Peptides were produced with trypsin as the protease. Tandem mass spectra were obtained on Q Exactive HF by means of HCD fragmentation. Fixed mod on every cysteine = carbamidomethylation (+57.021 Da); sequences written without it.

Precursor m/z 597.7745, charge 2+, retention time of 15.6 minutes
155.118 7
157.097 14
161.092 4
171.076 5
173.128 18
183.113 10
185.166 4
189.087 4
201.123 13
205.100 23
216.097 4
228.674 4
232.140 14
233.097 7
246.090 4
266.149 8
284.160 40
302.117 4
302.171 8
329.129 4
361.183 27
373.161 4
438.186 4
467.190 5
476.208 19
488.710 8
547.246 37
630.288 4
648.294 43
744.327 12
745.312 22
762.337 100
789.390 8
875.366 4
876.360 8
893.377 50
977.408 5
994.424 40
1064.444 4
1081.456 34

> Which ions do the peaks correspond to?
y2 232.14 | y3 361.18 | y4 476.21 | y7 762.34 | y8 893.38 | y9 994.42 | y10 1081.46 | b2 201.12 | b3 302.17 | y7-H2O 744.33 | y7-NH3 745.31 | y7-NH3 2+ 373.16 | y8-H2O 875.37 | y8-H2O 2+ 438.19 | y9-H2O 2+ 488.71 | b2-H2O 183.11 | b3-H2O 284.16 | b6-H2O 630.29 | a2 173.13 | int. ST-CO 161.09 | int. ST-H2O 171.08 | int. ST 189.09 | int. TM-CO 205.10 | int. NT 216.10 | int. TM 233.10 | int. MN 246.09

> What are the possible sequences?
{"LSTMNTADEGR": 0.99}

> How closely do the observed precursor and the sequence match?
Theory gives m/z 597.7746; the error is then -0.2 ppm.